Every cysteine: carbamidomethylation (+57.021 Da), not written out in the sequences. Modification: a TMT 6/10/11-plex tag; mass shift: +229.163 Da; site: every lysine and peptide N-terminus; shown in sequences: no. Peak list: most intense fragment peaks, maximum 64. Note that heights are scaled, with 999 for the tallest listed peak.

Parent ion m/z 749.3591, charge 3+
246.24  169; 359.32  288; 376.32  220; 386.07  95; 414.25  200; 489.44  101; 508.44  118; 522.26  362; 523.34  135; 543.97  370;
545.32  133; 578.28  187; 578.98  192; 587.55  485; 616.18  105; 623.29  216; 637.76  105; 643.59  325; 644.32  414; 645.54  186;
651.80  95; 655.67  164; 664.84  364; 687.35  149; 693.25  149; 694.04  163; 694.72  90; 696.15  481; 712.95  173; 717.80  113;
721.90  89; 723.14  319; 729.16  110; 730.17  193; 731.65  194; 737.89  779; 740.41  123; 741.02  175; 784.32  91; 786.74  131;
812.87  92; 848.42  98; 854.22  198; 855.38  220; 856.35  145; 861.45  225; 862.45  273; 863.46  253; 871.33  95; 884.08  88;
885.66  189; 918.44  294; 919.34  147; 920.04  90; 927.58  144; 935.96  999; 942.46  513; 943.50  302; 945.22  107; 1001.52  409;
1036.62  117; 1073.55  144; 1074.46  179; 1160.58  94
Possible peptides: unassigned
Neutral mass: 2245.055 Da

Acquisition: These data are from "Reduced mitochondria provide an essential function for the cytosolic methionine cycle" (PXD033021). Organism of origin: Paratrimastix pyriformis. Sample details: material: cells; tmt channels: differential centrifugation subcellular fractions (LOPIT). Digestion was done with trypsin. Spectra from Orbitrap Fusion, fragmentation method CID. Fragments were measured at unit resolution, so match them within 0.5 m/z.